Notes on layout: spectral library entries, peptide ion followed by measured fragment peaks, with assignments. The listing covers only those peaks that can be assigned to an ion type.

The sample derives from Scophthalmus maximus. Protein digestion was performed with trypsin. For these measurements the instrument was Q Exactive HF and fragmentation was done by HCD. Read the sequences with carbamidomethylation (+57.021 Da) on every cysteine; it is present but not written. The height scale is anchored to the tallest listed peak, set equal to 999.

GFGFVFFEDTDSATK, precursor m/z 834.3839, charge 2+
120.081	554 immonium F
129.102	343 y1-H2O+
147.113	94 y1+
159.076	88 internal SA
177.102	289 a2+
205.097	226 b2+
219.149	81 internal FV-CO
247.144	73 internal FV
262.119	335 b3+
304.166	100 internal GFV
381.191	261 a4+
406.227	134 y4+
409.187	177 b4+
480.259	187 a5+
508.256	100 b5+
622.303	107 y6+
737.331	170 y7+
866.375	313 y8+
1013.443	529 y9+
1142.508	80 y10-H2O+
1160.510	999 y10+
1259.581	446 y11+
Certainty: 0.99